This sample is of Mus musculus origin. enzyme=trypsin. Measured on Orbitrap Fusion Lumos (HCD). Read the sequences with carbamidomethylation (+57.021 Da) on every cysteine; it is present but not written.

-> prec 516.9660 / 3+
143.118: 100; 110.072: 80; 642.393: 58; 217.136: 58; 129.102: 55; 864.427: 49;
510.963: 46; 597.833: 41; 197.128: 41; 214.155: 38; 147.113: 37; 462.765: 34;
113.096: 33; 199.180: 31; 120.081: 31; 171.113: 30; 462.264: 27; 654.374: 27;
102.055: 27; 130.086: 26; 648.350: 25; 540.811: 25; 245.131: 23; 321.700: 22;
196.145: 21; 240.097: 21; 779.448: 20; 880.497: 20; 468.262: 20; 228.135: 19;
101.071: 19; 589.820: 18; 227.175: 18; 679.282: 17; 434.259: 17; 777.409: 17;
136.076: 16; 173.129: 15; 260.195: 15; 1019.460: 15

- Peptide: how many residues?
  Peptide length = 13 residues.

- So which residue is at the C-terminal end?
  Residue: lysine (K).

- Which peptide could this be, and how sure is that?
  QLLNSITHPEIRK (near certain, 99%)

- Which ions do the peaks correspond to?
  147.11: y1 | 642.39: y5 | 321.70: y5++ | 779.45: y6 | 880.50: y7 | 540.81: y9++ | 597.83: y10++ | 654.37: y11++ | 129.10: y1-H2O | 130.09: y1-NH3 | 101.07: a1 | 214.16: a2 | 510.96: parent-H2O+++ | 102.06: imm E | 110.07: imm H